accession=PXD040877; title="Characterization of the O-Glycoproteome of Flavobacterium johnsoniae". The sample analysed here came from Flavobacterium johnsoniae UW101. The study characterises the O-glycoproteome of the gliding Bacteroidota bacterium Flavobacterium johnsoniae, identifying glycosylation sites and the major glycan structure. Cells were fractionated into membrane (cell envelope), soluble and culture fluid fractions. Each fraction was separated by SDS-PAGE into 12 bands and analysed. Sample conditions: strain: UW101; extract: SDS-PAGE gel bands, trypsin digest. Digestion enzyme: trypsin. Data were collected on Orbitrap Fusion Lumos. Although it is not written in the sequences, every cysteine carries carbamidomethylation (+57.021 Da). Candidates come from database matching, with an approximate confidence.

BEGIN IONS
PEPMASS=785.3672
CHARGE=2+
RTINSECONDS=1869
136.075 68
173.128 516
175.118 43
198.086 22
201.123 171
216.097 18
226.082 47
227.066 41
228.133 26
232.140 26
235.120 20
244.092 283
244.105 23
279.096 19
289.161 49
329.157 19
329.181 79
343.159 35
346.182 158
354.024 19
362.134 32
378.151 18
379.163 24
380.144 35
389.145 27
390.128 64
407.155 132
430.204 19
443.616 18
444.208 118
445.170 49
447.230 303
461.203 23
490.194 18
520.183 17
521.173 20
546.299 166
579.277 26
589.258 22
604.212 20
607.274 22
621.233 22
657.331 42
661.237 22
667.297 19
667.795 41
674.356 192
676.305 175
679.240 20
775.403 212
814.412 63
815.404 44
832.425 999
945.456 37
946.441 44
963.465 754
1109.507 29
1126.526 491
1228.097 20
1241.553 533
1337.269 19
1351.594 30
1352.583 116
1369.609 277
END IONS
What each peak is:
175.118  y1 +R
232.140  y2 +G
289.161  y3 +G
346.182  y4 +G
447.230  y5 +T
546.299  y6 +V
674.356  y7 +Q
775.403  y8 +T
832.425  y9 +G
963.465  y10 +M
1126.526  y11 +Y
1241.553  y12 +D
1369.609  y13 +Q
201.123  b2 +TV
329.181  b3 +Q
444.208  b4 +D
607.274  b5 +Y
329.157  y4-NH3
430.204  y5-NH3
657.331  y7-NH3
814.412  y9-H2O
815.404  y9-NH3
945.456  y10-H2O
946.441  y10-NH3
1109.507  y11-NH3
1351.594  y13-H2O
1352.583  y13-NH3
676.305  y13-H2O++
589.258  b5-H2O
173.128  a2
579.277  a5
198.086  internal TGG-H2O
216.097  internal TGG
228.133  internal VQ
244.092  internal QD
279.096  internal DY
343.159  internal VQD
407.155  internal QDY
136.075  imm. Y
Putative peptide: TVQDYMGTQVTGGGR (very strong, 99%)
Molecular formula: C64H104N20O24S; Calculated mass: 1568.7253 Da; Precursor mass error: -3.5 ppm; Intensity explained: 90%; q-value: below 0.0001; Protein: GldK (gldK, A5FIS8); Protein positions: 449-463; Species: Flavobacterium johnsoniae; Stretches of unproven order: T1-V2